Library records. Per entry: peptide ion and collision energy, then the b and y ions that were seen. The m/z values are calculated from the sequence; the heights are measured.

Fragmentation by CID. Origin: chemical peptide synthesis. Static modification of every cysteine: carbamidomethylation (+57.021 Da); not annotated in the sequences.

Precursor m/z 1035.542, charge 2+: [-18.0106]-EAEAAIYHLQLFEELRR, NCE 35
312.119 7 b3
383.156 31 b4
444.304 7 y3
454.193 40 b5
567.277 20 b6
573.347 12 y4
602.346 1 y9(2+)
670.875 14 y10(2+)
684.851 2 b12(2+)
702.389 2 y5
730.341 6 b7
752.407 22 y11(2+)
808.949 9 y12(2+)
813.894 1 b14(2+)
844.468 13 y13(2+)
849.458 9 y6
867.400 27 b8
870.436 1 b15(2+)
879.986 100 y14(2+)
944.507 8 y15(2+)
948.486 7 b16(2+)
962.542 7 y7
980.484 21 b9
1090.600 9 y8
1108.542 22 b10
1203.684 9 y9
1221.626 12 b11
1340.743 9 y10
1368.695 8 b12
1497.737 16 b13
1503.807 5 y11
1626.780 12 b14
1739.864 4 b15
1895.965 22 b16

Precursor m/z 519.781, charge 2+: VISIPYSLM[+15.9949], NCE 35
166.053 4 y1
213.160 5 b2
279.137 4 y2
300.192 3 b3
366.169 4 y3
413.276 18 b4
510.329 21 b5
529.233 3 y4
626.285 100 y5
673.392 3 b6
739.370 1 y6
760.424 3 b7
826.401 6 y7
873.508 5 b8

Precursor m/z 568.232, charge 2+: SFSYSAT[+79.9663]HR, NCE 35
175.119 6 y1
235.108 31 b2
312.178 31 y2
322.140 18 b3
326.134 4 y5(2+)
407.666 20 y6(2+)
451.182 100 y7(2+)
481.176 4 b8(2+)
485.203 6 b4
493.192 18 y3
524.716 12 y8(2+)
572.235 1 b5
643.272 2 b6
651.261 54 y5
814.324 32 y6
901.356 51 y7
961.345 8 b8

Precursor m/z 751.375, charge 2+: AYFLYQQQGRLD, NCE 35
235.108 2 b2
247.129 4 y2
382.176 10 b3
403.230 5 y3
460.251 21 y4
495.260 8 b4
504.249 2 y8(2+)
560.791 3 y9(2+)
588.310 10 y5
628.315 100 b10(2+)
634.325 24 y10(2+)
658.324 12 b5
684.857 85 b11(2+)
715.857 5 y11(2+)
716.369 14 y6
786.382 9 b6
844.427 14 y7
914.441 7 b7
1007.490 16 y8
1042.499 14 b8
1099.521 3 b9
1120.575 7 y9
1255.622 16 b10
1267.643 2 y10

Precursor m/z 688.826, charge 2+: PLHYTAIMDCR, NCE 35
211.144 1 b2
335.150 49 y2
348.203 8 b3
398.721 2 b7(2+)
450.177 6 y3
511.266 15 b4
515.228 3 y8(2+)
581.217 16 y4
583.758 100 y9(2+)
601.770 3 b10(2+)
612.314 9 b5
640.300 13 y10(2+)
683.351 3 b6
694.301 5 y5
765.338 17 y6
796.435 15 b7
866.386 45 y7
927.476 7 b8
1029.449 45 y8
1042.503 36 b9
1166.508 11 y9
1202.533 3 b10

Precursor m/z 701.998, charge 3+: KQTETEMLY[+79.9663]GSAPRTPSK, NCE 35
216.626 10 y4(2+)
244.129 6 b4(2+)
257.161 3 b2
294.653 2 b5(2+)
294.677 2 y5(2+)
331.198 14 y3
343.203 19 y6(2+)
358.208 5 b3
359.174 9 b6(2+)
378.722 6 y7(2+)
422.238 4 y8(2+)
424.695 7 b7(2+)
432.245 7 y4
450.749 7 y9(2+)
481.237 2 b8(2+)
487.251 7 b4
572.263 21 y10(2+)
588.299 14 b5
602.751 14 b9(2+)
628.805 11 y11(2+)
631.262 11 b10(2+)
674.778 34 b11(2+)
685.399 100 y6
694.326 46 y12(2+)
710.297 2 b12(2+)
717.341 5 b6
756.436 17 y7
758.823 7 b13(2+)
809.371 24 y14(2+)
836.874 5 b14(2+)
843.468 8 y8
848.382 16 b7
873.892 12 y15(2+)
887.398 10 b15(2+)
900.490 22 y9
924.416 61 y16(2+)
935.924 7 b16(2+)
961.466 28 b8
979.440 51 b17(2+)
988.445 22 y17(2+)
1143.519 12 y10
1204.496 4 b9
1256.604 5 y11
1261.517 1 b10
1348.549 2 b11
1387.644 3 y12
1419.586 7 b12

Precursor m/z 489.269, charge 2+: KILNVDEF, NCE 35
166.086 35 y1
242.186 6 b2
295.129 7 y2
342.208 2 b6(2+)
355.270 38 b3
406.729 13 b7(2+)
410.156 34 y3
469.313 22 b4
509.224 16 y4
568.382 55 b5
623.267 36 y5
683.409 23 b6
736.351 10 y6
812.451 100 b7
849.435 3 y7

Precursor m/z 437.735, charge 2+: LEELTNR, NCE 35
243.134 45 b2
289.162 5 y2
372.177 14 b3
381.193 1 y6(2+)
390.210 20 y3
485.261 8 b4
503.294 19 y4
586.308 2 b5
632.336 100 y5
761.379 6 y6